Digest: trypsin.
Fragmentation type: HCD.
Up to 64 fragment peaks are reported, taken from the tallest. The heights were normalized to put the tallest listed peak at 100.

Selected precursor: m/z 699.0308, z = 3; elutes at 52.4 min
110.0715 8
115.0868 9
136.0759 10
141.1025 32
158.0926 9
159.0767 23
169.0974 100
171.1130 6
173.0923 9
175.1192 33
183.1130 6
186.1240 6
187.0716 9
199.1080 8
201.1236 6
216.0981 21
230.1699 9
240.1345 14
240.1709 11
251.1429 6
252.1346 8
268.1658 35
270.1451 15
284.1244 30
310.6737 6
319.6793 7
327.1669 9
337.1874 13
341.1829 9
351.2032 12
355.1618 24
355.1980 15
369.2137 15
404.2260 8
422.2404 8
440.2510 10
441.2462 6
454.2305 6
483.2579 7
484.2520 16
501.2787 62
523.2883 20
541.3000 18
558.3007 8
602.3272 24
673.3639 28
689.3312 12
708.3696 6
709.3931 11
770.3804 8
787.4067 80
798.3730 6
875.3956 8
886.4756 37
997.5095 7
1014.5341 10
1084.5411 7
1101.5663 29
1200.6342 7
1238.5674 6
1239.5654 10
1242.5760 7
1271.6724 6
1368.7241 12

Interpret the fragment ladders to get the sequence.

Since the precursor at m/z 699.0308 has charge 3+, its neutral mass is 2094.071 Da.

We read the y series from the C-terminus, starting from water plus a proton (19.018):
y1 175.1192: +156.1014 = R
y? 404.2260: +229.1068 = a gap that may be Q + T (this step gives no order)
y? 501.2787: +97.0527 = P
y? 602.3272: +101.0485 = T
y? 673.3639: +71.0367 = A
y? 787.4067: +114.0428 = N
y? 886.4756: +99.0689 = V
y? 1014.5341: +128.0585 = Q
y? 1101.5663: +87.0322 = S
y? 1200.6342: +99.0679 = V
y? 1271.6724: +71.0382 = A
y? 1368.7241: +97.0517 = P
Delta (MH+ - last y): 726.35 = a stretch that the mass alone does not identify

The b series is read from the N-terminus and starts from a proton (1.007):
b? 187.0716: +186.0643 = a gap that may be W, or A + D, or E + G (this step gives no order)
b? 284.1244: +97.0528 = P
b? 355.1618: +71.0374 = A
b? 454.2305: +99.0687 = V

From b 454.2305, y 1368.7241 and the neutral mass: 273.13 = a gap that may be C(+57.02) + L/I, or S + W (this step gives no order)

Sequence with mass gaps: [186.0643]PAV[273.13]PAVSQVNATP[229.1068]R.

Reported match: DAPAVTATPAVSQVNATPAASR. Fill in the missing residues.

186.0643: DA, 186.064 by calculation
273.13: TAT, 273.132 by calculation
229.1068: AAS, 229.106 by calculation
The whole peptide comes to 2094.071 Da, against 2094.071 measured.

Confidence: 99%
Peak labels:
141.1025	int(AP-CO)
158.0926	y1-NH3
159.0767	a2
169.0974	int(AP)
171.1130	int(AV)
173.0923	int(TA)
175.1192	y1
183.1130	int(VT-H2O)
187.0716	b2
199.1080	int(TP)
201.1236	int(VT)
216.0981	int(SQ)
240.1345	int(APA)
251.1429	y5²⁺
252.1346	int(ATP-H2O)
268.1658	int(PAV)
270.1451	int(ATP)
284.1244	b3
327.1669	a4
337.1874	y7²⁺
341.1829	int(ATPA)
355.1618	b4
355.1980	int(PAVS)
369.2137	int(PAVT)
404.2260	y4
440.2510	int(PAVTA)
454.2305	b5
483.2579	int(PAVSQ)
484.2520	y5-NH3
501.2787	y5
541.3000	int(PAVTAT)
602.3272	y6
673.3639	y7
770.3804	y8-NH3
787.4067	y8
886.4756	y9
997.5095	y10-NH3
1014.5341	y10
1084.5411	y11-NH3
1101.5663	y11
1200.6342	y12
1271.6724	y13
1368.7241	y14